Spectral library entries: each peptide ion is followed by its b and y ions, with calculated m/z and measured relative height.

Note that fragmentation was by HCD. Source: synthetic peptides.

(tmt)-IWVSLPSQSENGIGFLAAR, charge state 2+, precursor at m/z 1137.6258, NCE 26
175.119 7 y1
246.156 2 y2
317.193 3 y3
343.254 45 b1
430.277 3 y4
529.334 35 b2
577.346 2 y5
628.402 38 b3
634.367 7 y6
715.434 41 b4
723.870 3 y14(2+)
747.451 1 y7
780.412 1 y15(2+)
804.473 4 y8
828.518 54 b5
918.516 9 y9
925.571 1 b6
966.502 2 y18(2+)
1012.603 2 b7
1047.558 3 y10
1134.590 7 y11
1140.661 3 b8
1227.693 2 b9
1262.649 3 y12
1349.681 5 y13
1356.736 3 b10
1446.734 100 y14
1470.779 1 b11
1527.800 2 b12
1559.818 14 y15
1640.885 4 b13
1646.850 39 y16
1745.918 14 y17
1844.974 1 b15
1931.997 22 y18

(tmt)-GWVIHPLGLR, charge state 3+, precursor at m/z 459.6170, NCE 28
175.119 4 y1
278.184 30 y5(2+)
345.224 9 y3
346.714 14 y6(2+)
411.745 23 b5(2+)
458.309 11 y4
473.271 9 b2
545.324 3 b8(2+)
545.830 2 y9(2+)
555.361 100 y5
572.339 38 b3
601.866 1 b9(2+)
685.423 57 b4
692.420 10 y6
805.504 1 y7
822.482 7 b5

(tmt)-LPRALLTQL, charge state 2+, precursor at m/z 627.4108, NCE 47
132.102 15 y1
260.160 4 y2
334.226 15 b4(2+)
343.254 100 b1
361.208 3 y3
390.768 16 b5(2+)
440.307 12 b2
447.310 10 b6(2+)
497.834 4 b7(2+)
561.863 3 b8(2+)
596.408 8 b3
667.445 4 b4
780.529 6 b5
893.613 4 b6
911.567 15 y8
994.661 1 b7

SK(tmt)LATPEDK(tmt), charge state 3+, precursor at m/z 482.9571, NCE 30
279.694 2 b3(2+)
315.213 3 b4(2+)
359.203 100 y4(2+)
365.737 9 b5(2+)
376.276 33 y1
409.727 9 y5(2+)
445.297 40 b2
491.303 43 y2
558.381 39 b3
620.345 38 y3
629.418 40 b4
717.398 96 y4
730.466 41 b5
818.446 12 y5
889.483 1 y6

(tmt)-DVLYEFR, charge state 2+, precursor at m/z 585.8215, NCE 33
175.119 28 y1
322.187 100 y2
345.197 18 b1
444.266 13 b2
451.230 2 y3
557.350 28 b3
614.293 4 y4
720.413 24 b4
727.377 5 y5
826.446 13 y6
849.456 55 b5
996.524 6 b6

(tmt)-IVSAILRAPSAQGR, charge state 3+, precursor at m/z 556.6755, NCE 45
175.119 46 y1
232.140 12 y2
308.164 7 y6(2+)
343.254 46 b1
360.199 6 y3
421.733 3 y8(2+)
431.236 12 y4
442.323 31 b2
478.275 3 y9(2+)
491.834 18 b7(2+)
518.268 23 y5
527.353 6 b8(2+)
529.355 62 b3
534.817 2 y10(2+)
570.336 3 y11(2+)
575.879 1 b9(2+)
600.392 100 b4
613.852 6 y12(2+)
615.321 72 y6
619.395 13 b10(2+)
654.914 5 b11(2+)
663.386 12 y13(2+)
686.358 54 y7
713.476 51 b5
718.943 2 b12(2+)
747.454 5 b13(2+)
826.560 11 b6
842.459 1 y8
955.543 1 y9

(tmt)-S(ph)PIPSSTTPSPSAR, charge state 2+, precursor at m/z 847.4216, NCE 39
175.119 49 y1
246.156 8 y2
333.188 3 y3
397.169 89 b1
430.241 24 y4
517.273 2 y5
544.273 5 y11(2+)
607.305 22 b3
614.326 42 y6
715.373 12 y7
816.421 11 y8
903.453 11 y9
990.485 10 y10
1087.538 100 y11
1200.622 7 y12
1297.675 61 y13

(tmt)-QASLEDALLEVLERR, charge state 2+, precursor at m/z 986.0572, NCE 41
175.119 100 y1
331.220 16 y2
358.229 77 b1
429.266 35 b2
460.263 2 y3
516.298 44 b3
549.835 4 y9(2+)
573.347 2 y4
629.382 16 b4
672.415 7 y5
758.425 18 b5
801.458 5 y6
807.446 2 y14(2+)
873.452 50 b6
899.001 5 b14(2+)
914.542 2 y7
944.489 29 b7
1057.573 27 b8
1098.663 10 y9
1170.657 9 b9
1299.699 11 b10
1398.768 2 b11

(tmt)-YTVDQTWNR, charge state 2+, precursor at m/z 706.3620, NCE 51
175.119 100 y1
289.162 15 y2
393.234 97 b1
475.241 10 y3
494.281 92 b2
576.289 6 y4
593.350 29 b3
704.347 18 y5
708.377 88 b4
836.435 9 b5

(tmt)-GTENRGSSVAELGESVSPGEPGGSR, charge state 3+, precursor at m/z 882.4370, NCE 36
175.119 12 y1
237.127 2 y5(2+)
262.151 1 y2
287.192 2 b1
319.172 2 y3
376.194 2 y4
378.685 12 y8(2+)
388.239 3 b2
394.217 9 b5(2+)
422.201 4 y9(2+)
466.243 2 b7(2+)
473.247 100 y5
509.759 8 b8(2+)
517.282 12 b3
559.294 9 b9(2+)
594.812 17 b10(2+)
602.289 4 y6
631.325 3 b4
659.333 83 b11(2+)
715.875 30 b12(2+)
744.386 26 b13(2+)
756.363 65 y8
787.426 2 b5
808.908 57 b14(2+)
814.400 1 y17(2+)
843.396 82 y9
852.424 62 b15(2+)
901.958 25 b16(2+)
931.479 7 b7
942.464 18 y10
945.474 35 b17(2+)
1018.511 2 b8
1022.511 8 b19(2+)
1029.496 36 y11
1065.015 16 y22(2+)
1087.032 32 b20(2+)
1117.580 3 b9
1129.536 3 y23(2+)
1158.539 10 y12
1180.060 3 y24(2+)
1188.617 5 b10
1215.560 40 y13
1236.096 10 b24(2+)
1317.660 14 b11
1328.644 18 y14
1430.744 3 b12
1457.687 6 y15
1487.765 2 b13
1528.724 5 y16
1616.808 3 b14
1703.840 1 b15
1802.908 1 b16
1889.940 2 b17

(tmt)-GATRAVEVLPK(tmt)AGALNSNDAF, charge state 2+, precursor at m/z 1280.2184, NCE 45
166.086 9 y1
287.192 28 b1
358.229 48 b2
459.276 31 b3
615.378 41 b4
686.415 10 b5
785.483 14 b6
790.998 38 b11(2+)
826.517 14 b12(2+)
855.027 26 b13(2+)
914.526 100 b7
1013.594 26 b8
1126.678 17 b9